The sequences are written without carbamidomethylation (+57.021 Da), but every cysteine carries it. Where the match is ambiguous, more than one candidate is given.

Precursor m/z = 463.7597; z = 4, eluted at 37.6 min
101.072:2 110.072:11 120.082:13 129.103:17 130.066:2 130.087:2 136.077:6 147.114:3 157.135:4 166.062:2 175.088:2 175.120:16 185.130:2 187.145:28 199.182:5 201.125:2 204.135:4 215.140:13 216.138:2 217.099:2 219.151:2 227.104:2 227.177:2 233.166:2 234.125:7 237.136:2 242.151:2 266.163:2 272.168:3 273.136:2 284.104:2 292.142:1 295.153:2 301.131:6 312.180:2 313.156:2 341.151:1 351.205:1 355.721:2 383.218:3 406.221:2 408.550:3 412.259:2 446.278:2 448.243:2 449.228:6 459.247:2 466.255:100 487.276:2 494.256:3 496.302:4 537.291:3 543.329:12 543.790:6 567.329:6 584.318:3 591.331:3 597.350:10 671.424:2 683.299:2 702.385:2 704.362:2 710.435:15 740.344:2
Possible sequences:
* NFIESKPEVHKPTVAR: moderate
Measured neutral mass: 1851.010 Da
Assignments:
mz,ion
175.12,y1 +R
446.28,y4 +TVA
543.33,y5 +P
272.17,y5^2
671.42,y6 +K
567.33,y10^2
234.13,a2
110.07,immonium H
120.08,immonium F

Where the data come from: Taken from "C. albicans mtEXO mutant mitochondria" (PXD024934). Organism of origin: Candida albicans. Recorded for this sample: material: isolated mitochondria; extract: FASP trypsin digest. Peptides were generated by digestion with trypsin. Tandem mass spectra were obtained on LTQ Orbitrap Elite by means of HCD fragmentation.